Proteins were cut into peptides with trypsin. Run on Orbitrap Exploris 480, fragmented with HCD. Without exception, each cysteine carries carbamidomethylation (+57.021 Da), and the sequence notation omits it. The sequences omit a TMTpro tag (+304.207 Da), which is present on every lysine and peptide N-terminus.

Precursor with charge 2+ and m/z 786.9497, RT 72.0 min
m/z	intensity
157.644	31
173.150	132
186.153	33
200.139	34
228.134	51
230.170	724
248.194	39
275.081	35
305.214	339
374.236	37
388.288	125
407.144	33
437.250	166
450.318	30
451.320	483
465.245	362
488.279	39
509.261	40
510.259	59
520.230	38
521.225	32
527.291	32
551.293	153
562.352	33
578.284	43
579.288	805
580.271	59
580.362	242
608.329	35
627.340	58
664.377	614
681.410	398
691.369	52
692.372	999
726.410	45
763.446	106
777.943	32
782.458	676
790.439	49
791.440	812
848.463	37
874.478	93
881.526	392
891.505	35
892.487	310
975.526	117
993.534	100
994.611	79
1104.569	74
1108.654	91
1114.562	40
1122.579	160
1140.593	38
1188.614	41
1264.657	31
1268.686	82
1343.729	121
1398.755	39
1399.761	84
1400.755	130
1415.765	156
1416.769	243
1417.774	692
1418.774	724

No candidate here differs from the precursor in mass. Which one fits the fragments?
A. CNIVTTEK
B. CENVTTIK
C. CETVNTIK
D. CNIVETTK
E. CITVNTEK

Option A: CNIVTTEK.

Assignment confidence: very high
Labelled peaks: y1 (451.320); y2 (580.362); y3 (681.410); y4 (782.458); y5 (881.526); y6 (994.611); y7 (1108.654); b1 (465.245); b2 (579.288); b3 (692.372); b4 (791.440); b5 (892.487); b6 (993.534); b7 (1122.579); y2-18 (562.352); b5-18 (874.478); b6-18 (975.526); b7-18 (1104.569); a1 (437.250); a2 (551.293); a3 (664.377); a4 (763.446); parent-18^2 (777.943); int. NI-28 (200.139); int. NI (228.134); whole tag (305.214)